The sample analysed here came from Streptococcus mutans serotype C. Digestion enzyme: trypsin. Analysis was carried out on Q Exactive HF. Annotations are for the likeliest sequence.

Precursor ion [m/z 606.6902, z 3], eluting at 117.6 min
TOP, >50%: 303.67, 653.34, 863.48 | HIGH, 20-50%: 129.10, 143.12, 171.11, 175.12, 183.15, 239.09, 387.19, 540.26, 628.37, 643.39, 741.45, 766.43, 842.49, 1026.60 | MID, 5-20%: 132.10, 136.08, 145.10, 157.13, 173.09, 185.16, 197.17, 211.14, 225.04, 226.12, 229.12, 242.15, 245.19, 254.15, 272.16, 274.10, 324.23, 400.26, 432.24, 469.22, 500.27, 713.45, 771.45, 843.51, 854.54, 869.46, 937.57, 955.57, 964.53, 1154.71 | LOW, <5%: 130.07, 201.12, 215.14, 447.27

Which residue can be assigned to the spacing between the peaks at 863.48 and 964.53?
Subtraction gives 101.05, which matches the residue mass of threonine (T) (101.05).

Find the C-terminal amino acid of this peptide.
R, that is, arginine.

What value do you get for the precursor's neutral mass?
1817.049 Da, the result of (m/z minus 1.00728) times 3.

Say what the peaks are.
175.12 [y1 +R] | 469.22 [y3 +YM] | 540.26 [y4 +A] | 653.34 [y5 +L] | 766.43 [y6 +I] | 863.48 [y7 +P] | 432.24 [y7++] | 964.53 [y8 +T] | 628.37 [b6] | 741.45 [b7 +I] | 854.54 [b8 +L] | 955.57 [b9 +T] | 937.57 [b9-H2O] | 713.45 [a7] | 183.15 [int PI-CO] | 201.12 [int LS] | 211.14 [int PI] | 215.14 [int LT] | 229.12 [int DI] | 254.15 [int LSA-H2O] | 272.16 [int LSA] | 274.10 [int SAD] | 324.23 [int PIL] | 387.19 [int LSAD] | 136.08 [immonium Y]

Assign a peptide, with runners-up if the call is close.
KILSADILTPILAYMR (99%)

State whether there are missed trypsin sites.
After K1; 1 in total.

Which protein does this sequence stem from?
Anthranilate synthase component 1 (trpE, A0AAX1K1B5), residues 4 to 19.